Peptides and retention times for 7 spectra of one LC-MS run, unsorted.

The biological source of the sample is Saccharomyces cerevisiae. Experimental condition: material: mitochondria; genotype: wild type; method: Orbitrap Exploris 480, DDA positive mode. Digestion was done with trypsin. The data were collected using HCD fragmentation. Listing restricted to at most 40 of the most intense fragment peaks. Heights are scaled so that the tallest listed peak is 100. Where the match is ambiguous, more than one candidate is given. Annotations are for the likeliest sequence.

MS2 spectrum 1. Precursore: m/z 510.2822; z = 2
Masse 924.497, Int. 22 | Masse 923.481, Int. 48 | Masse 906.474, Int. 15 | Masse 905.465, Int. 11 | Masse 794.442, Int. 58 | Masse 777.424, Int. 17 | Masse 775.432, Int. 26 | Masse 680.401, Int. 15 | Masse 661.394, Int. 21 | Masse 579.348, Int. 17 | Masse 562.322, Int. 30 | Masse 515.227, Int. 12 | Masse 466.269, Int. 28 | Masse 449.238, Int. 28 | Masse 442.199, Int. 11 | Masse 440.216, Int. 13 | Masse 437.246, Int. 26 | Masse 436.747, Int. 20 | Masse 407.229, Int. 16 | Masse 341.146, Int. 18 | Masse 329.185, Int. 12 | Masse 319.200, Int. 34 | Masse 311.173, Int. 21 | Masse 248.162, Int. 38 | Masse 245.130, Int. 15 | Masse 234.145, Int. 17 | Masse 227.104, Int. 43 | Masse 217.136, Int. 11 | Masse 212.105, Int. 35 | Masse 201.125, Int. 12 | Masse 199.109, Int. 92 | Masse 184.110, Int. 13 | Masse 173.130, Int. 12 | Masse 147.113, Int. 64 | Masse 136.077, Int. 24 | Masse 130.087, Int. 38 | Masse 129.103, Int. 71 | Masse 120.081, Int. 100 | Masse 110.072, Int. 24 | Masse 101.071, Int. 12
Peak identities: 147.113 -> y1, 234.145 -> y2, 449.238 -> y4, 562.322 -> y5, 661.394 -> y6, 775.432 -> y7, 436.747 -> y8 2+, 245.130 -> b2, 129.103 -> y1-H2O, 130.087 -> y1-NH3, 217.136 -> a2, 311.173 -> int PNV, 329.185 -> int LTN, 120.081 -> imm(F)
Candidates: {"FPNVLTNSK": "near certain, 99%"}
Eluted at 37.7 min

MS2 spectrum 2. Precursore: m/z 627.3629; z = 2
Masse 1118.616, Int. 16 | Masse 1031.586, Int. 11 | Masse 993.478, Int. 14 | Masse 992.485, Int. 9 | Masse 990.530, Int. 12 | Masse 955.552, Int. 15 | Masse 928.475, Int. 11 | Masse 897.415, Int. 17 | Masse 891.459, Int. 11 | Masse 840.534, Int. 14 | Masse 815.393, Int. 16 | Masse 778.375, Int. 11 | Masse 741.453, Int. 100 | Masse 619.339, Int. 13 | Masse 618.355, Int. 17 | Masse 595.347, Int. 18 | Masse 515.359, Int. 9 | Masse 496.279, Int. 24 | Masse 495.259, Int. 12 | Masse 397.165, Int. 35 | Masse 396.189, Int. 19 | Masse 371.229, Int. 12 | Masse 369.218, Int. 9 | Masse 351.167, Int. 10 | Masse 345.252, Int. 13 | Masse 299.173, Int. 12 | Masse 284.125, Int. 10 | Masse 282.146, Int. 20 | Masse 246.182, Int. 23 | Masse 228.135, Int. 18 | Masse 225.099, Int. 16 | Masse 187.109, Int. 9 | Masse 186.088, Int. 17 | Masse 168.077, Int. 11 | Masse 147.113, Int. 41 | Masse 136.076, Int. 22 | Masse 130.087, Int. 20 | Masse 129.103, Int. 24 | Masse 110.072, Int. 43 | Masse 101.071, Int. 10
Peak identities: 147.113 -> y1, 246.182 -> y2, 345.252 -> y3, 515.359 -> y5, 741.453 -> y7, 371.229 -> y7 2+, 955.552 -> y9, 186.088 -> b2, 299.173 -> b3, 129.103 -> y1-H2O, 130.087 -> y1-NH3, 168.077 -> b2-H2O, 282.146 -> b3-NH3, 396.189 -> b4-H2O, 495.259 -> b5-H2O, 778.375 -> b8-H2O, 891.459 -> b9-H2O, 990.530 -> b10-H2O, 101.071 -> a1, 618.355 -> parent-H2O 2+, 284.125 -> int PEG, 496.279 -> int PEGIV, 595.347 -> int PEGIVV
Candidates: {"QGLDVPEGIVVK": "near certain, 99%"}
Eluted at 48.7 min

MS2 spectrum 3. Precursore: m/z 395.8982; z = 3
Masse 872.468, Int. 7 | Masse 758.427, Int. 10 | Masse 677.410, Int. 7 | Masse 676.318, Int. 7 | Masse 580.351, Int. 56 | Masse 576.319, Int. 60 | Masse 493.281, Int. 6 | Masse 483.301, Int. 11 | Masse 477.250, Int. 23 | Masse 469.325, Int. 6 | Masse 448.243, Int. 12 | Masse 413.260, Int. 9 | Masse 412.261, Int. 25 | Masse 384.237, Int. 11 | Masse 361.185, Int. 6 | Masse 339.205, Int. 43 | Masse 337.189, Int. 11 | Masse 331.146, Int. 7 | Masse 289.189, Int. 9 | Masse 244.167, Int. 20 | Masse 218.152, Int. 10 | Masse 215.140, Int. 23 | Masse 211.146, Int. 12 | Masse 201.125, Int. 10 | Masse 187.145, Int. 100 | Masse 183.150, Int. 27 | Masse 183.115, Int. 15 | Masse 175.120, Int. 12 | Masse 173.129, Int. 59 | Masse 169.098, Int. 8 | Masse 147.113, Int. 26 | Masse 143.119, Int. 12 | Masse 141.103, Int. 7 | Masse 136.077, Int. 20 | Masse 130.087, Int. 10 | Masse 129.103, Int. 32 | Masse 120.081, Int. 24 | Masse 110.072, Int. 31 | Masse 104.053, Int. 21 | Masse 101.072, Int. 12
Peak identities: 147.113 -> y1, 412.261 -> y3, 483.301 -> y4, 758.427 -> y6, 872.468 -> y7, 493.281 -> y8 2+, 201.125 -> b2, 129.103 -> y1-H2O, 130.087 -> y1-NH3, 183.115 -> b2-H2O, 173.129 -> a2, 101.072 -> imm(Q), 110.072 -> imm(H), 120.081 -> imm(F)
Candidates: {"SLLNFQAHKK": "near certain, 99%"}
Eluted at 20.0 min

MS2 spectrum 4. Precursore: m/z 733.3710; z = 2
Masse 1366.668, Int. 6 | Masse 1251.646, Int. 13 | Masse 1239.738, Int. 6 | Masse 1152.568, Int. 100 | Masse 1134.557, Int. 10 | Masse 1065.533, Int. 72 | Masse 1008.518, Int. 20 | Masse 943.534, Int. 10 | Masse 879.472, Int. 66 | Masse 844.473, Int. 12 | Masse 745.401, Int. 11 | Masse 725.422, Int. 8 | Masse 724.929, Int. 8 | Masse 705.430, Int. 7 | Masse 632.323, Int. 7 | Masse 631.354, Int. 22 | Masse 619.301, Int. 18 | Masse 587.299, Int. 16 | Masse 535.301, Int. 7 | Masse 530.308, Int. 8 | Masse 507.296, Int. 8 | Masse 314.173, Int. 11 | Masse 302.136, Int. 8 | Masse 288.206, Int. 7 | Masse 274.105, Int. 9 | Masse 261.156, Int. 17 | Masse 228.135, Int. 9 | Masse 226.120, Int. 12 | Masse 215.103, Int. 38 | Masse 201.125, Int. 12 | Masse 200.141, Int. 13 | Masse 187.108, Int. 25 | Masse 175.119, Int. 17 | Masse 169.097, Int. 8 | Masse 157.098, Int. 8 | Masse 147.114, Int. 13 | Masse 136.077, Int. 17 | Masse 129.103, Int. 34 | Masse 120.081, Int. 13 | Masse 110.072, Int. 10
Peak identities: 175.119 -> y1, 288.206 -> y2, 530.308 -> y4, 631.354 -> y5, 879.472 -> y7, 1008.518 -> y8, 1065.533 -> y9, 1152.568 -> y10, 1251.646 -> y11, 1366.668 -> y12, 215.103 -> b2, 314.173 -> b3, 1134.557 -> y10-H2O, 187.108 -> a2, 274.105 -> int SGE, 302.136 -> int DVS, 120.081 -> imm(F)
Candidates: {"VDVSGEFTTNQLR": "near certain, 99%"}
Eluted at 40.6 min

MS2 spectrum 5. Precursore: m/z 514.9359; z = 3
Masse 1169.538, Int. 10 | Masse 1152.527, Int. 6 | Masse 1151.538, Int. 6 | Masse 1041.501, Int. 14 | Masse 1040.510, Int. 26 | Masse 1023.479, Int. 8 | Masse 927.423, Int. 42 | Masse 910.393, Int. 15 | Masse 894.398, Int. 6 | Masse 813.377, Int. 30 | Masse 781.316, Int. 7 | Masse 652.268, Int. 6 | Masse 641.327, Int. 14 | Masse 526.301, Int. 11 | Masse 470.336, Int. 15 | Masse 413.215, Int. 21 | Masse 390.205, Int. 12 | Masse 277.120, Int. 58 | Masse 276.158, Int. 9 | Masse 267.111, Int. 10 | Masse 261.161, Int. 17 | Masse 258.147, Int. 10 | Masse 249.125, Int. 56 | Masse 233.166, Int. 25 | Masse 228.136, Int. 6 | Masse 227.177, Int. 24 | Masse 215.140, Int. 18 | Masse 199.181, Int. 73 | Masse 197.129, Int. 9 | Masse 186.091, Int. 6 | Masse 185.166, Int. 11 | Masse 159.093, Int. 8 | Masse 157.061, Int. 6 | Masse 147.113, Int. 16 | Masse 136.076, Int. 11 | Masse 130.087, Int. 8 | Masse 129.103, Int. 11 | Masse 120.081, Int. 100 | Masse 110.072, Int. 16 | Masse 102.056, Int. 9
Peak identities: 147.113 -> y1, 276.158 -> y2, 413.215 -> y3, 526.301 -> y4, 641.327 -> y5, 813.377 -> y7, 927.423 -> y8, 1040.510 -> y9, 1169.538 -> y10, 227.177 -> b2, 129.103 -> y1-H2O, 130.087 -> y1-NH3, 258.147 -> y2-H2O, 910.393 -> y8-NH3, 1023.479 -> y9-NH3, 1151.538 -> y10-H2O, 1152.527 -> y10-NH3, 199.181 -> a2, 228.136 -> int IN, 233.166 -> int LF-CO, 249.125 -> int FE-CO, 261.161 -> int LF, 267.111 -> int HE, 277.120 -> int FE, 390.205 -> int LFE, 102.056 -> imm(E), 110.072 -> imm(H), 120.081 -> imm(F)
Candidates: {"ILFEINGDDLHEK": "near certain, 99%"}
Eluted at 49.8 min

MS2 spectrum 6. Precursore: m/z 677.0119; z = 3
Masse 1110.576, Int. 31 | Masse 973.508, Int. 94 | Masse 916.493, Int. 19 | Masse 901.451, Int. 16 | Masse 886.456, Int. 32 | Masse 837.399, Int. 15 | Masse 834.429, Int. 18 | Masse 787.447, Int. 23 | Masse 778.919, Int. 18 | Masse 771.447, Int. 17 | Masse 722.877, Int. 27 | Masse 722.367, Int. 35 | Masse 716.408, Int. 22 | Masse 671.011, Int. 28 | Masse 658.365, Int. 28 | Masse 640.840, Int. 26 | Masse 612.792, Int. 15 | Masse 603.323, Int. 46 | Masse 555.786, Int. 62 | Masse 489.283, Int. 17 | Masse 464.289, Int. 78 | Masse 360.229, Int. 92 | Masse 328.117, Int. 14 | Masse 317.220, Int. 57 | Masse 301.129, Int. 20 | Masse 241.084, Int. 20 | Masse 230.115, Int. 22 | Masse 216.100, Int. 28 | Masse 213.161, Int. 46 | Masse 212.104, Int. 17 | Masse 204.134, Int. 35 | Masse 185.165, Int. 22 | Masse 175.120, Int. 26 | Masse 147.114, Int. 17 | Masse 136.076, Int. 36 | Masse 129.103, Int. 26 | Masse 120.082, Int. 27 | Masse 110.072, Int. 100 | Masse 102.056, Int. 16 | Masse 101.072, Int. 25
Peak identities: 175.120 -> y1, 489.283 -> y4, 603.323 -> y5, 716.408 -> y6, 787.447 -> y7, 916.493 -> y8, 973.508 -> y9, 1110.576 -> y10, 555.786 -> y10 2+, 640.840 -> y12 2+, 722.367 -> y13 2+, 778.919 -> y14 2+, 886.456 -> y16 2+, 834.429 -> y15-NH3 2+, 241.084 -> b2-NH3, 328.117 -> b3-NH3, 901.451 -> b8-H2O, 612.792 -> b11-H2O 2+, 101.072 -> a1, 230.115 -> a2, 671.011 -> parent-H2O 3+, 216.100 -> int SQ, 102.056 -> imm(E), 110.072 -> imm(H), 136.076 -> imm(Y)
Candidates: {"QESQLYGLHGEAINSINR": "near certain, 99%"}
Eluted at 37.2 min

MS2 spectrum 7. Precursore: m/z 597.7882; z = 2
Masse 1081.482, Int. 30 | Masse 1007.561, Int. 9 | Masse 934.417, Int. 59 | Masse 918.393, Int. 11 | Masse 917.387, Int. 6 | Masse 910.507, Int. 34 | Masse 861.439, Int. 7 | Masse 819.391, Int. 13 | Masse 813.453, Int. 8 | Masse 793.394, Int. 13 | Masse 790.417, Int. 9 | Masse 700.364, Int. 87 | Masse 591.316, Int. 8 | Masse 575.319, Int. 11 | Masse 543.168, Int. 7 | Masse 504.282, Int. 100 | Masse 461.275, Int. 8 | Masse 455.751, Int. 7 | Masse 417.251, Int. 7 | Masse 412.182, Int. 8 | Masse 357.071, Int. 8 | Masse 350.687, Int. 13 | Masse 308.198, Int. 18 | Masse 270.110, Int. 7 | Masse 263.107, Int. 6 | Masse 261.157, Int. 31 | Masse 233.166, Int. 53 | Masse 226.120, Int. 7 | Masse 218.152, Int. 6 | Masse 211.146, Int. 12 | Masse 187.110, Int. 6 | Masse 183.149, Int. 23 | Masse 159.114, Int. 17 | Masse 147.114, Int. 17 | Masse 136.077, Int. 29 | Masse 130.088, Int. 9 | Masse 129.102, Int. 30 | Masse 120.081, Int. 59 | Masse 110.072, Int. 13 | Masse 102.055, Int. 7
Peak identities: 147.114 -> y1, 461.275 -> y4, 575.319 -> y5, 819.391 -> y7, 1081.482 -> y9, 261.157 -> b2, 934.417 -> b8, 129.102 -> y1-H2O, 130.088 -> y1-NH3, 917.387 -> b8-NH3, 233.166 -> a2, 102.055 -> imm(E), 120.081 -> imm(F)
Candidates: {"IFDEDNSINK": "near certain, 99%"}
Probably mixed in: SVPPIPADQAAK, charge 2, m/z 597.33; its peaks: 187.110 -> b2, 218.152 -> y2, 417.251 -> y4, 700.364 -> y7, 813.453 -> y8, 910.507 -> y9, 1007.561 -> y10
Eluted at 24.1 min